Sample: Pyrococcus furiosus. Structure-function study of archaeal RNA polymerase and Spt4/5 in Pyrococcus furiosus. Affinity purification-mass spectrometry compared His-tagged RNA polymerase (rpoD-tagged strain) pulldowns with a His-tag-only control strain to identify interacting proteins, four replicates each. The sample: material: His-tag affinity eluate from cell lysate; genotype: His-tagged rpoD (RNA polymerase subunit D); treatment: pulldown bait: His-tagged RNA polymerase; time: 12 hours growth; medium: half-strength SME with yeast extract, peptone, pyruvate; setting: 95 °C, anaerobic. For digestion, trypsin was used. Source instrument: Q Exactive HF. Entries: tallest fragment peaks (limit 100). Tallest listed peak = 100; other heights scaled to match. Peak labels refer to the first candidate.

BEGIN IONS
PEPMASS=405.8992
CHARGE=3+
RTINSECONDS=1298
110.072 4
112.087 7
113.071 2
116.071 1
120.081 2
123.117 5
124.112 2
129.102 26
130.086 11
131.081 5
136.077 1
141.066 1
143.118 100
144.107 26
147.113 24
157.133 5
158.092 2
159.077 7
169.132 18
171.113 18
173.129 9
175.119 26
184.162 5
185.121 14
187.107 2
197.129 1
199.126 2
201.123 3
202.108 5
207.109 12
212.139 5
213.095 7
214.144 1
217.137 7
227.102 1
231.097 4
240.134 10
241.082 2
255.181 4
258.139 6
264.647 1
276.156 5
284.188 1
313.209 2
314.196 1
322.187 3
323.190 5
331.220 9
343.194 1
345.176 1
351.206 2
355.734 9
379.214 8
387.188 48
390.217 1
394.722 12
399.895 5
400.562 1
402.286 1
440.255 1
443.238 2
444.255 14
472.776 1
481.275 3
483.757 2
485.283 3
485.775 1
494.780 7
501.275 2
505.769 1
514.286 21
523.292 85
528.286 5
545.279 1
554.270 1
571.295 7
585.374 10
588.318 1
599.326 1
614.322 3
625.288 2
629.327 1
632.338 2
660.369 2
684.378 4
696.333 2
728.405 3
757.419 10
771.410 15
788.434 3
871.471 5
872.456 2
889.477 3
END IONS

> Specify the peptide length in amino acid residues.
Length: 11 residues.

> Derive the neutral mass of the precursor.
Multiplying (m/z − 1.00728) by 3 gives a neutral mass of 1214.676 Da.

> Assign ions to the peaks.
175.12 y1 +R; 331.22 y2 +R; 588.32 y4 +QE; 351.21 y5^2+ +L; 788.43 y6 +S; 394.72 y6^2+; 444.26 y7^2+ +V; 494.78 y8^2+ +T; 523.29 y9^2+ +G; 171.11 b2 +GL; 158.09 y1-NH3; 313.21 y2-H2O; 314.20 y2-NH3; 443.24 y3-NH3; 571.30 y4-NH3; 684.38 y5-NH3; 771.41 y6-NH3; 485.78 y8-H2O^2+; 514.29 y9-H2O^2+; 143.12 a2; 399.90 precursor-H2O^3+; 131.08 int GT-CO; 141.07 int GT-H2O; 159.08 int GT; 173.13 int TV-CO; 187.11 int VS; 201.12 int TV; 345.18 int GTVS; 112.09 imm(R-NH3)

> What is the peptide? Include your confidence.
{"GLGTVSLQERR": "99%"}